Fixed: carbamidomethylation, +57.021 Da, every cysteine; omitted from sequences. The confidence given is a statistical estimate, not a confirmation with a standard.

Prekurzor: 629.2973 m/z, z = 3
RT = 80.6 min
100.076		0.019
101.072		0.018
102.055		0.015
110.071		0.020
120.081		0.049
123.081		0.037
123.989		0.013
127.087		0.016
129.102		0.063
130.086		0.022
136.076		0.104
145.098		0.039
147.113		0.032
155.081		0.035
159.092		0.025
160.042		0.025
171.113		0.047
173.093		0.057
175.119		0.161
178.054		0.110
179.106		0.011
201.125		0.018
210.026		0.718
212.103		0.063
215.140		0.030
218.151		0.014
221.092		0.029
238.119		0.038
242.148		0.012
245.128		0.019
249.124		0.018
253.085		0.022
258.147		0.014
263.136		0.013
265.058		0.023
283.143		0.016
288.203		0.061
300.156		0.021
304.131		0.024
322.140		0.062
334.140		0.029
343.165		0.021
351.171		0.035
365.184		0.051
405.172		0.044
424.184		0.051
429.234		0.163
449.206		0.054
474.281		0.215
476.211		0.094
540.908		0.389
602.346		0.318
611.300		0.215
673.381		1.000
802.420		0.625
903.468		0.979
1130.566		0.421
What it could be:
* ATGYTPTGSM[+15.9949]TEAQWLR	0.99
Intensity explained: 64% | Bond coverage: 8 of 16 | Taxon: Chlamydomonas reinhardtii
Interpreted peaks: 101.07 [imm Q], 102.06 [imm E], 136.08 [imm Y], 145.10 [a2+], 155.08 [b2-H2O+], 159.09 [imm W], 173.09 [b2+], 175.12 [y1+], 212.10 [b3-H2O+], 221.09 [internal GY], 288.20 [y2+], 300.16 [internal TPT], 304.13 [internal TGY-H2O], 322.14 [internal TGY], 343.17 [internal PTGS], 474.28 [y3+], 476.21 [b5-H2O+], 602.35 [y4+], 673.38 [y5+], 802.42 [y6+], 903.47 [y7+], 1130.57 [y10-CH4SO+]

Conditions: In terms of species, the sample is from Chlamydomonas reinhardtii. Lipid droplets isolated by sucrose gradient flotation from French-press lysed N-starved cells, detergent and salt washed, trypsin digested, nanoLC-MS/MS on Q Exactive HF, label-free. The sample: material: isolated lipid droplets; treatment: nitrogen starvation; genotype: abhd1-1 knockout. For digestion, trypsin was used. Instrument = Q Exactive HF.